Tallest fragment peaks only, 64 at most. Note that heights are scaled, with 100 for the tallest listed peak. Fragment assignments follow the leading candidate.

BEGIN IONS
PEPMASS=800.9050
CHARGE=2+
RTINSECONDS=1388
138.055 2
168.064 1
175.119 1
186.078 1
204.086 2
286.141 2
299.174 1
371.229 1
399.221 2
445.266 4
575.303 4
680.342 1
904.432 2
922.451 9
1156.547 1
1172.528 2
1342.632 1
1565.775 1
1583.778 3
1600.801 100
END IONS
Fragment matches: 175.119 y1, 299.174 b3, 445.266 y3, 680.342 y12++, 904.432 y7, 1156.547 b11, 1172.528 y10-NH3, 1342.632 y12-NH3
Peptide: LQGIGVENTEDNRR
ID confidence: strong
Error: -0.7 ppm
Share of listed intensity explained: 9%
Bond coverage: 5 of 13
Species: Ornithodoros moubata
Measured neutral mass: 1599.795 Da
Order not fixed by the main ion series: L1-Q2, I4-E7, N8-D11, N12-R13

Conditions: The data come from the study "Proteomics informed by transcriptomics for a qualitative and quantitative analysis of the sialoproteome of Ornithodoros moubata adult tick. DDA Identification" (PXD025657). The sample was sourced from Ornithodoros moubata. Experimental condition: material: saliva; time: adult. Cleavage enzyme: trypsin. Instrument for these spectra: TripleTOF 6600.